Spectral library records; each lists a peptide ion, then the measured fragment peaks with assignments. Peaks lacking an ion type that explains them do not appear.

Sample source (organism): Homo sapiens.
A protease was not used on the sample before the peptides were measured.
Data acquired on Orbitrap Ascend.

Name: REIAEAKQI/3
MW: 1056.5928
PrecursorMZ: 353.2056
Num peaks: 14
242.151 20 y2-H2O
243.134 15 y2-NH3
258.157 9 a2
260.161 12 y2
286.151 88 b2
328.199 11 int(AKQ)
371.240 59 a3
399.236 100 b3
442.278 26 a4
459.293 11 y4
463.756 12 b8++
470.272 62 b4
599.317 22 b5
798.447 12 b7
Assignment confidence: 0.99

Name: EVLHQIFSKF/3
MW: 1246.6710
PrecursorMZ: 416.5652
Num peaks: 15
110.071 44 imm(H)
120.081 100 imm(F)
201.124 30 a2
294.181 41 y2
379.209 41 int(LHQ)
381.214 56 y3
461.251 48 b4-H2O
478.277 32 int(VLHQ)
501.774 16 y8-NH3++
528.282 60 y4
589.310 98 b5-H2O
641.364 12 y5
702.394 24 b6-H2O
752.403 15 y6-NH3
906.484 58 y7
Assignment confidence: 0.99